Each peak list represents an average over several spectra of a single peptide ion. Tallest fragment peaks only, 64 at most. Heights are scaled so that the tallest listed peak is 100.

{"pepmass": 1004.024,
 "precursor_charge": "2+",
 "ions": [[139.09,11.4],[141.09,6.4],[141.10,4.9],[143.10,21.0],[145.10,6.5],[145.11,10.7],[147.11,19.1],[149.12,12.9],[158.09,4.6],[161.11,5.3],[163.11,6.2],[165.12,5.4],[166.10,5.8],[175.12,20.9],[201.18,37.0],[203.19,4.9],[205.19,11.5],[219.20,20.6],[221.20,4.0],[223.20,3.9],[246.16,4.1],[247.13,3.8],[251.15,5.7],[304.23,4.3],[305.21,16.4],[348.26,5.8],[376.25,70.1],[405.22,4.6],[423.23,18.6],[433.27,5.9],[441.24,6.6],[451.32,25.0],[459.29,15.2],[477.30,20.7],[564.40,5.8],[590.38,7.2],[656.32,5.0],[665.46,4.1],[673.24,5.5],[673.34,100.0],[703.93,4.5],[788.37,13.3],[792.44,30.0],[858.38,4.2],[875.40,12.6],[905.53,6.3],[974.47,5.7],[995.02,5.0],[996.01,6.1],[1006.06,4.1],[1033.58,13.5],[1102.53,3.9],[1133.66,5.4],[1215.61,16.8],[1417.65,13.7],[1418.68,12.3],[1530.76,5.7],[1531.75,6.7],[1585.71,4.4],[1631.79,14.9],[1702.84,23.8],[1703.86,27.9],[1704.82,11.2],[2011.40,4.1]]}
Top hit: [iTRAQ8plex]-ATLSDIQVSN[Deamidated]GNQQAR (high)
Modifications: an iTRAQ 8-plex tag on the N-terminus and deamidation on N10
Molecular formula: C75[13C]7H139N26[15N]O31
Monoisotopic mass: 2006.0336 Da
Assigned peaks: y1-NH3 (158.09), y1 (175.12), y2 (246.16), cleaved tag (305.21), a1 (348.26), b1 (376.25), b2-H2O (459.29), b2 (477.30), b3 (590.38), y6-NH3 (656.32), y6 (673.34), y7 (788.37), b5 (792.44), y8-NH3 (858.38), y8 (875.40), b6 (905.53), y9 (974.47), p-H2O^2+ (995.02), b7 (1033.58), y10 (1102.53), y11 (1215.61), y13 (1417.65), y14 (1530.76), y14 iso1 (1531.75), y15 (1631.79)

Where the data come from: The sample was sourced from Escherichia coli. Ions fragmented via HCD.